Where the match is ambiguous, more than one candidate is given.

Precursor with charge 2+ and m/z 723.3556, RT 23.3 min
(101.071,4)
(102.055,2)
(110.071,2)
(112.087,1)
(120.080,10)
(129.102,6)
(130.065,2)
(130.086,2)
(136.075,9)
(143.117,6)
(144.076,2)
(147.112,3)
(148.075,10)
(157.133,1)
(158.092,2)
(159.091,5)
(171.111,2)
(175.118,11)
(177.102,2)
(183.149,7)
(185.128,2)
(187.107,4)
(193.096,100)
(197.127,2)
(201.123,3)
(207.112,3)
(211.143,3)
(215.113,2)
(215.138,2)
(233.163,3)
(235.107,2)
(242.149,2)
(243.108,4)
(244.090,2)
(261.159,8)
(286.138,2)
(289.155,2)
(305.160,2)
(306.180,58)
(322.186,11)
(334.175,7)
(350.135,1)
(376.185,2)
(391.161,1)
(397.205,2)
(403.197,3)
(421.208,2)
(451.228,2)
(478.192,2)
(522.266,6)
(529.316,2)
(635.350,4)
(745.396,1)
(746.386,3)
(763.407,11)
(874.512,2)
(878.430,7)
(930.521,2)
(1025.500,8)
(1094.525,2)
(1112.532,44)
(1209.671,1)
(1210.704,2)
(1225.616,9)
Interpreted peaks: y1 +R 175.118; y2 +F 322.186; y3 +E 451.228; y4 +A 522.266; y5 +I 635.350; y6 +Q 763.407; y7 +D 878.430; y8 +F 1025.500; y9 +S 1112.532; y10 +L 1225.616; b2 +[Carbamidomethyl]-YL 334.175; b3 +S 421.208; y1-NH3 158.092; y2-NH3 305.160; y6-H2O 745.396; y6-NH3 746.386; y9-H2O 1094.525; b3-H2O 403.197; a1 193.096; a2 306.180; internal IA-CO 157.133; internal IA 185.128; internal LS 201.123; internal SF-CO 207.112; internal SF 235.107; internal QI 242.149; internal DQ 244.090; internal SFD 350.135; internal FDQ 391.161; internal SFDQ 478.192; Imm-Q 101.071; Imm-E 102.055; Imm-R-NH3 112.087; Imm-F 120.080; Imm-Y 136.075
Proposed sequence: [Carbamidomethyl]-YLSFDQIAEFR
Posterior probability: 0.85
Calculated mass: 1444.6987 Da
Explained intensity: 79%
Cleavages seen: 10 of 10
Measured neutral mass: 1444.697 Da

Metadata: Proteins were subjected to digestion with trypsin. Fragment spectra were generated by HCD and measured on Q Exactive HF.